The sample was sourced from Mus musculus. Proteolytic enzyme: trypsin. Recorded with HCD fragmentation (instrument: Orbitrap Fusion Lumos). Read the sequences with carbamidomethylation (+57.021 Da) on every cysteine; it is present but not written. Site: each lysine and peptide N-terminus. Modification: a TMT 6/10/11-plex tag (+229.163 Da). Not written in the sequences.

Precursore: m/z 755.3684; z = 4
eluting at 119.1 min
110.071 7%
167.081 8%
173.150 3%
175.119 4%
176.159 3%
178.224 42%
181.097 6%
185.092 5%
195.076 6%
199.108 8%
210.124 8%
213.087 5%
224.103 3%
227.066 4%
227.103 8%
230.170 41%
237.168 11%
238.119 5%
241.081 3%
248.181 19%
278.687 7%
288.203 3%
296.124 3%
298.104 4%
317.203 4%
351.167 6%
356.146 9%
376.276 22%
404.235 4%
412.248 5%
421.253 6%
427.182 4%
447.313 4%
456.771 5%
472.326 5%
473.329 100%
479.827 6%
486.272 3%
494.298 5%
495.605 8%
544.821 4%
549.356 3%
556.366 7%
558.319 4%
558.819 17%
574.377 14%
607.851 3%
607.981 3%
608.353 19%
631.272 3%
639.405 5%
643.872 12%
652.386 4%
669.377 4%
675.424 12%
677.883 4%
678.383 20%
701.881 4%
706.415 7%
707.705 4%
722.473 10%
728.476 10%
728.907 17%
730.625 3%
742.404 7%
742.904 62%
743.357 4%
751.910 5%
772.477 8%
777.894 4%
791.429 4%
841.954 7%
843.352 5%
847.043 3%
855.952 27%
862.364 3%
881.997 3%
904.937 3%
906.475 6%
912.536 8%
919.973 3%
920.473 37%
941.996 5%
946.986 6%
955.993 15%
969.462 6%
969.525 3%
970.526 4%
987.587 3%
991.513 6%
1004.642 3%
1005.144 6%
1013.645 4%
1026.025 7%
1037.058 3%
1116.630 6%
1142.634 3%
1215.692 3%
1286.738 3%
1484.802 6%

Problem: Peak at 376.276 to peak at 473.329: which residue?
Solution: Between the peaks lies a gap of 97.053, matching proline (P), for which the residue mass is 97.053.

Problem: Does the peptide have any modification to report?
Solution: Yes, the peptide is modified: phosphorylation on S9 and phosphorylation on S16.

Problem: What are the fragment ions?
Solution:
376.276  y1
473.329  y2
237.168  y2²⁺
574.377  y3
675.424  y4
772.477  y5
317.203  b1
404.235  b2
987.587  b5
494.298  b5²⁺
1116.630  b6
558.819  b6²⁺
1215.692  b7
608.353  b7²⁺
1286.738  b8
643.872  b8²⁺
904.937  b12²⁺
969.462  b13²⁺
556.366  y3-H2O
278.687  y3-H2O²⁺
421.253  y6-H3PO4²⁺
912.536  y7-H3PO4
456.771  y7-H3PO4²⁺
678.383  b9-H3PO4²⁺
1484.802  b10-H3PO4
742.904  b10-H3PO4²⁺
791.429  b11-H3PO4²⁺
855.952  b12-H3PO4²⁺
920.473  b13-H3PO4²⁺
955.993  b14-H3PO4²⁺
991.513  b15-H3PO4²⁺
167.081  int(SP-H2O)
181.097  int(PT-H2O)
185.092  int(SP)
199.108  int(PT)
227.103  int(EP)
356.146  int(EPE)
427.182  int(PEEA)
230.170  whole tag

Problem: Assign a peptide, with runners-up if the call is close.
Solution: SSPKEEVAS[Phospho]EPEEAAS[Phospho]PTTPK
Confidence: 99%